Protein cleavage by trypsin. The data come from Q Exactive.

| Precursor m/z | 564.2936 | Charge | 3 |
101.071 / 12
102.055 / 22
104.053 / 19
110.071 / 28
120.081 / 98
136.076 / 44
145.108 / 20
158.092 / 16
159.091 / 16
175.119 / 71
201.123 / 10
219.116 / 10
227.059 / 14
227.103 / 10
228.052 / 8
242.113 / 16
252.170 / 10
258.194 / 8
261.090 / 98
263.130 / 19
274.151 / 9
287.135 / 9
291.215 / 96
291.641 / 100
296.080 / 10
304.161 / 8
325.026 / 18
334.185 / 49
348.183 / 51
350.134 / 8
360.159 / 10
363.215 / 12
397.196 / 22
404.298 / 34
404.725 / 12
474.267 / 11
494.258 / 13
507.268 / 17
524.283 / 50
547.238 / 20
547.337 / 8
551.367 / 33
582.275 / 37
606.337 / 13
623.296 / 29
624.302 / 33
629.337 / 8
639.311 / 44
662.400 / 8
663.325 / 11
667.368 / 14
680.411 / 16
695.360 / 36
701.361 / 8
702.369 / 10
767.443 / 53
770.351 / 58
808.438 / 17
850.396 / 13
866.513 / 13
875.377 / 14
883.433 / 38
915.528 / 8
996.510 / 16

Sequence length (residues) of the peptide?
Residue count: 13.

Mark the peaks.
175.119 is y1 +R, 524.283 is y4 +TTF, 639.311 is y5 +D, 770.351 is y6 +M, 883.433 is y7 +L, 996.510 is y8 +L, 397.196 is b2 +(itraq4)-N(deam)H, 263.130 is b3++ +Q, 582.275 is b4 +G, 291.641 is b4++, 695.360 is b5 +L, 348.183 is b5++, 808.438 is b6 +L, 404.725 is b6++, 158.092 is y1-NH3, 667.368 is a5, 360.159 is LMD internal, 101.071 is imm(Q), 104.053 is imm(M), 110.071 is imm(H), 120.081 is imm(F), 145.108 is intact tag

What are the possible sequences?
(itraq4)-N(deam)HQGLLLMDTTFR
Probability correct: 98%

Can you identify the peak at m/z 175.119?
m/z: 175.119 | Ion: y1 | Description: the last residue (R), charge 1+